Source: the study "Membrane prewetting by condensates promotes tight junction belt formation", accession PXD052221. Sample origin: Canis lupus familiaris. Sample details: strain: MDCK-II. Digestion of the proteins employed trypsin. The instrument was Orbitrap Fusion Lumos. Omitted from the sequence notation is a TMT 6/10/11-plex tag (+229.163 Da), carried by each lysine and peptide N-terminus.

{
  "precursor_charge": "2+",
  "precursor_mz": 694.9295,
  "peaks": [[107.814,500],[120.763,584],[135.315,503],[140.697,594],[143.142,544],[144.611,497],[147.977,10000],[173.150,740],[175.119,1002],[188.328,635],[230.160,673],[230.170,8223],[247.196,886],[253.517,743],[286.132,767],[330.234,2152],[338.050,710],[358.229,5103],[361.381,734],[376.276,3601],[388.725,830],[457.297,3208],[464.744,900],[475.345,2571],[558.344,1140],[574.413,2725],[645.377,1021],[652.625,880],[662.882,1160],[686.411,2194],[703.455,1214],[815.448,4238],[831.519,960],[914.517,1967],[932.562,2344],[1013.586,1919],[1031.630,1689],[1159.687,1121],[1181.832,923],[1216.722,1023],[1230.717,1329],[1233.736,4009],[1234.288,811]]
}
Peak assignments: 230.170 [cleaved tag], 330.234 [a1], 358.229 [b1], 376.276 [y1], 457.297 [b2], 475.345 [y2], 558.344 [b3], 574.413 [y3], 686.411 [b4], 703.455 [y4], 815.448 [b5], 831.519 [y5], 914.517 [b6], 932.562 [y6], 1013.586 [b7], 1031.630 [y7]
Likeliest peptide: QVTQEVVK (prob. 0.99)
Mods: only the fixed ones; Formula: C56[13C]8H111N13[15N]2O18; Bonds covered: 7 of 7; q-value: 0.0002; Protein: Envoplakin (EVPL, A0A8P0SAJ2); Protein's organism: Canis lupus; Observed mass: 1387.844 Da; Residues whose order the peaks leave open: none